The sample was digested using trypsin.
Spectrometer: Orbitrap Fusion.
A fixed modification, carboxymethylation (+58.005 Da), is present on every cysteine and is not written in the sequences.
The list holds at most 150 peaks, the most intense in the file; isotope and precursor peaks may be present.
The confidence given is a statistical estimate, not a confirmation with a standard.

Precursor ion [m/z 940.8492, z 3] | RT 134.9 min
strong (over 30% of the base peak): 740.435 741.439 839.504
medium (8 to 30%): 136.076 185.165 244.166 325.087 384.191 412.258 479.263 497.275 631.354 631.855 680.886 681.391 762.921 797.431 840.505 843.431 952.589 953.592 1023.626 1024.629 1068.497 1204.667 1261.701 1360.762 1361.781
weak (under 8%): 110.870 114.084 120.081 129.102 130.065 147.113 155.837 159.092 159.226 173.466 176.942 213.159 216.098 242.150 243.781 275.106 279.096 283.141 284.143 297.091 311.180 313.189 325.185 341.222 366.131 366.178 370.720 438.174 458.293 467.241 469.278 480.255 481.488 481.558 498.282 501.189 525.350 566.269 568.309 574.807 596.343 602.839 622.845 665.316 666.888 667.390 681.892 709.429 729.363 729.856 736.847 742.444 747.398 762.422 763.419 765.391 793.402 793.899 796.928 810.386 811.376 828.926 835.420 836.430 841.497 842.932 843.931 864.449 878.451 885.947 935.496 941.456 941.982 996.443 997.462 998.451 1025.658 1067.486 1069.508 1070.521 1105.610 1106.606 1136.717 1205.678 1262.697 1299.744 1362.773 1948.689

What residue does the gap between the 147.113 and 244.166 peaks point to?
Delta = 97.053; match: proline (P) (residue mass 97.053).

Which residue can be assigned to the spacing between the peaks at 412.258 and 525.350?
The step is 113.092; leucine or isoleucine (L/I) has residue mass 113.084 and matches it.

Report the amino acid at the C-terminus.
K, that is, lysine.

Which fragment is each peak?
147.11 (y1+ +K), 244.17 (y2+ +P), 458.29 (y4+ +TL), 740.44 (y7+ +PAN), 370.72 (y7++), 839.50 (y8+ +V), 952.59 (y9+ +L), 1023.63 (y10+ +A), 1136.72 (y11+ +L), 213.16 (b2+ +VL), 341.22 (b3+ +Q), 412.26 (b4+ +A), 525.35 (b5+ +I), 1105.61 (b10+), 1204.67 (b11+ +V), 602.84 (b11++), 1261.70 (b12+ +G), 631.35 (b12++), 1360.76 (b13+ +V), 680.89 (b13++), 762.42 (b14++ +Y), 842.93 (b15++ +C), 129.10 (y1-H2O+), 313.19 (y6-H2O++), 622.85 (b12-NH3++), 185.17 (a2+), 216.10 (internal-NT), 242.15 (internal-LQ), 275.11 (internal-CL), 283.14 (internal-PAN), 297.09 (internal-YC-CO), 325.09 (internal-YC), 384.19 (internal-PANT), 438.17 (internal-YCL), 497.28 (internal-PANTL), 136.08 (Y immonium), 284.14 (internal-PAN isotope), 498.28 (internal-PANTL isotope), 631.86 (b12++ isotope), 681.39 (b13++ isotope), 681.89 (b13++ 2nd isotope), 741.44 (y7+ isotope), 742.44 (y7+ 2nd isotope), 762.92 (b14++ isotope), 763.42 (b14++ 2nd isotope), 840.51 (y8+ isotope), 843.43 (b15++ isotope), 843.93 (b15++ 2nd isotope), 953.59 (y9+ isotope), 1024.63 (y10+ isotope), 1106.61 (b10+ isotope), 1205.68 (b11+ isotope), 1262.70 (b12+ isotope)

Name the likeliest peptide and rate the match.
VLQAIDSIHQVGVYCLALVPANTLPK [high, 99%]